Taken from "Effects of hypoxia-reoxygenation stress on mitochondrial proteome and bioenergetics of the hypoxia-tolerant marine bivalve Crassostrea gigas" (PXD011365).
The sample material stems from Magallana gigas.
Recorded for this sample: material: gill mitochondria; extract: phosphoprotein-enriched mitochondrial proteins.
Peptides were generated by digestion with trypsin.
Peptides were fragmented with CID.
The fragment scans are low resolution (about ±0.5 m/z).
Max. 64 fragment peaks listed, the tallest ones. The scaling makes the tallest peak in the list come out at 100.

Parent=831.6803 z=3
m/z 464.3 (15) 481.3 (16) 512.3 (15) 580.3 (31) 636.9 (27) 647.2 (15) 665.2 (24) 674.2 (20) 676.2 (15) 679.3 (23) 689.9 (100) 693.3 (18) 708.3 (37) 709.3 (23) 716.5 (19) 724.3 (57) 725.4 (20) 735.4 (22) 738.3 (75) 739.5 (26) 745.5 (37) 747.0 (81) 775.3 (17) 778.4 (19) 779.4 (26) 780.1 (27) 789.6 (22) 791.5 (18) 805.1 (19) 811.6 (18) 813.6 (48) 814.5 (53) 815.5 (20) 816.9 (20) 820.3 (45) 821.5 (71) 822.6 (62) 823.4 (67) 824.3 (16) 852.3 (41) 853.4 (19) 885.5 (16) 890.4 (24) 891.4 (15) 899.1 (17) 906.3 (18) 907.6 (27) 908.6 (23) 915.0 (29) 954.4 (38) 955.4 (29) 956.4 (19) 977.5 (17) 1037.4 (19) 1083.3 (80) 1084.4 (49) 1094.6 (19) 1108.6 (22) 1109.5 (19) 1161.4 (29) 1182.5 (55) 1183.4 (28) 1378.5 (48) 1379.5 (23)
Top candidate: SC(cam)C(cam)TGVDQSNYIANANPEC(pam)YR - weak
Precursor neutral mass: 2492.019 Da
Fragment assignments: {"y3": 512.3, "b11 2+": 636.9, "b6-H2O": 647.2, "b6": 665.2, "y5": 738.3, "y5 iso1": 739.5, "b7": 780.1, "b15 2+": 821.5, "y6": 852.3, "y6 iso1": 853.4, "b8-H2O": 890.4, "b8-H2O iso1": 891.4, "y15 2+": 915.0, "y8": 1037.4, "y9": 1108.6, "y9 iso1": 1109.5}